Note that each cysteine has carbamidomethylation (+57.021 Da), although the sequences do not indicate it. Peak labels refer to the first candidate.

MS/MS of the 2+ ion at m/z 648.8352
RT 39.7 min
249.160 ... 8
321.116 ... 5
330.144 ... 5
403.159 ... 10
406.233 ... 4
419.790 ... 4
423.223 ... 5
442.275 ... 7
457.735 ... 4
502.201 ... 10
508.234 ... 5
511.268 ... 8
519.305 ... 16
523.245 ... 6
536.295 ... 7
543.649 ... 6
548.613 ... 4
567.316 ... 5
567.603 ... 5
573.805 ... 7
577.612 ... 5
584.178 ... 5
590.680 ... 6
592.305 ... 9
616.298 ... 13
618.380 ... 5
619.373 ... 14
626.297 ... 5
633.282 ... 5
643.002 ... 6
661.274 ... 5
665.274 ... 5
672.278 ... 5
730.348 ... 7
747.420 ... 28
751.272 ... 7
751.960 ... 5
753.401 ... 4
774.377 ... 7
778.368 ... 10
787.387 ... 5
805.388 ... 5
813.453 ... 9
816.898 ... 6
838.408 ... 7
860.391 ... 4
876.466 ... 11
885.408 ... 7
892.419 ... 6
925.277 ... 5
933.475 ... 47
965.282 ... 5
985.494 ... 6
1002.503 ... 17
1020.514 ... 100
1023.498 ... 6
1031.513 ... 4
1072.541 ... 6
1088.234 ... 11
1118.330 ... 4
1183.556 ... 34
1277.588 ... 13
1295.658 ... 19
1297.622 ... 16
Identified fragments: [(406.233, "y4"), (519.305, "y5 +L"), (618.380, "y6 +V"), (747.420, "y7 +E"), (876.466, "y8 +E"), (933.475, "y9 +G"), (1020.514, "y10 +S"), (592.305, "y11++ +Y"), (778.368, "b7"), (1002.503, "y10-H2O"), (661.274, "b6-H2O"), (249.160, "a2")]
Leading candidate: LYSGEEVLSTAK [99%]
Molecular formula: C57H93N13O21; Monoisotopic mass: 1295.6609 Da; Precursor mass error: -3.9 ppm; Observed mass: 1295.656 Da; Order taken from the database: S9-K12

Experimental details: Digest: trypsin. The instrument in this experiment was timsTOF Pro.